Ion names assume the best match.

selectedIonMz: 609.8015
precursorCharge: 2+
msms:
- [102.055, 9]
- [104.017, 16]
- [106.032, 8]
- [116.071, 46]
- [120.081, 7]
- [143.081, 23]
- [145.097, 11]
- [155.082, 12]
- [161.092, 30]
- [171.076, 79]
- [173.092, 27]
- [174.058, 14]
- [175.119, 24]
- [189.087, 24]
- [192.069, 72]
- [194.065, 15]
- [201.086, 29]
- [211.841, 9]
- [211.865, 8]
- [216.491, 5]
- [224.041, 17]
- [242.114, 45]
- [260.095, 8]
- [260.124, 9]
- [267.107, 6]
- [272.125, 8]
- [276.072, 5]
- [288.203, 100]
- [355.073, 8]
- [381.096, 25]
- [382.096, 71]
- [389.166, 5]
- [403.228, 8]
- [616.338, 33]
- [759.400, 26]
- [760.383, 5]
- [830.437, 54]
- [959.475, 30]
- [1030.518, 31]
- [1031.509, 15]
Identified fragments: 175.12 -> y1, 288.20 -> y2, 403.23 -> y3, 616.34 -> y5, 759.40 -> y6, 830.44 -> y7, 959.48 -> y8, 1030.52 -> y9, 189.09 -> b2, 260.12 -> b3, 389.17 -> b4, 171.08 -> b2-H2O, 242.11 -> b3-H2O, 161.09 -> a2, 145.10 -> int(TA-CO), 155.08 -> int(TA-H2O), 173.09 -> int(TA), 201.09 -> int(AE), 272.13 -> int(AEA), 102.06 -> immonium E
Likeliest peptide: STAEAE[+14.0157]NVDIR (confidence 90%)
Molecular formula: C49H83N15O21 | Error: -0.3 ppm | Cleavages seen: 8 of 10 | Source protein: Translation initiation factor IF-2 (infB, P17889) | Residues: 584-594 | Organism: Bacillus subtilis | Neutral mass: 1217.588 Da | Stretches of unproven order: S1-T2, N7-V8

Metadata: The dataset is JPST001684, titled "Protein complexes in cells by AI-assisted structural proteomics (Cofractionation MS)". The sample was obtained from Bacillus subtilis subsp. subtilis str. 168. Conditions of this sample: strain: 168. The enzyme used for digestion was trypsin. Note that the instrument was Q Exactive.